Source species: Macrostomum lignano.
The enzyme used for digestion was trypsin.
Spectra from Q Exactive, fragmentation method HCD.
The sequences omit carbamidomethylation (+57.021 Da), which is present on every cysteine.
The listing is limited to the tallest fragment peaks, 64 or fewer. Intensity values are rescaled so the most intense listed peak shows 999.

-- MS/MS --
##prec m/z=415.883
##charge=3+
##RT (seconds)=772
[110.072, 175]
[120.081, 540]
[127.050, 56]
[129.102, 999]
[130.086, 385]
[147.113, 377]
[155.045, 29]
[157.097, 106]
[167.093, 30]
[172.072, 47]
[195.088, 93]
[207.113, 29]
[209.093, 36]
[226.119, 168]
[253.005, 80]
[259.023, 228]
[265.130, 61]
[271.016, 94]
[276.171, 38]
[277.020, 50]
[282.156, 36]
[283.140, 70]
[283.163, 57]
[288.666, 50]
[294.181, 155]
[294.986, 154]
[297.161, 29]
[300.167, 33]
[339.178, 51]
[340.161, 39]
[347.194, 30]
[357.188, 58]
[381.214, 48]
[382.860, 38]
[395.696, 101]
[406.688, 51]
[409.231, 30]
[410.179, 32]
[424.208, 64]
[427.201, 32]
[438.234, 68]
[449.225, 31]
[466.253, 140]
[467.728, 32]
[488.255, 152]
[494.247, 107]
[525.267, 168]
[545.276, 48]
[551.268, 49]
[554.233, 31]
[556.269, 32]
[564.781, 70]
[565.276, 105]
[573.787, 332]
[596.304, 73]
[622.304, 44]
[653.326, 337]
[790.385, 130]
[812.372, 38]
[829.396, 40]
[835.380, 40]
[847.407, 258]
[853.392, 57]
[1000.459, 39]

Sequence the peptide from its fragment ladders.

The precursor is at m/z 415.883, its charge is 3+, and its neutral mass is 1244.627 Da.

y series, read from the C-terminus, starting from water plus a proton (19.018):
y1 147.113: +128.095 = K
y2 294.181: +147.068 = F
y3 381.214: +87.033 = S
y4 438.234: +57.020 = G
y5 525.267: +87.033 = S
y6 596.304: +71.037 = A
y7 653.326: +57.022 = G
y8 790.385: +137.059 = H
y9 847.407: +57.022 = G
From the final y ion to the full peptide (MH+): 398.23 = an open gap

These singly charged ions give only part of the sequence: [398.23 Da]GHGASGSFK.

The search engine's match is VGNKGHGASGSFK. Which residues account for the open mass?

The gap of 398.23 is VGNK, calculated 398.228.
Calculated mass 1244.626 Da; observed 1244.627 Da.

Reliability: 99%
Explained peaks: 147.113 (y1), 294.181 (y2), 381.214 (y3), 438.234 (y4), 525.267 (y5), 596.304 (y6), 653.326 (y7), 790.385 (y8), 395.696 (y8^2), 847.407 (y9), 424.208 (y9^2), 488.255 (y10^2), 545.276 (y11^2), 573.787 (y12^2), 382.860 (y12^3), 157.097 (b2), 297.161 (b6^2), 130.086 (y1-NH3), 276.171 (y2-H2O), 829.396 (y9-H2O), 564.781 (y12-H2O^2), 565.276 (y12-NH3^2), 467.728 (b11-H2O^2), 129.102 (a2), 167.093 (GH-CO internal), 172.072 (GN internal), 195.088 (GH internal), 300.167 (GNK internal), 357.188 (GNKG internal), 110.072 (Imm-H), 120.081 (Imm-F)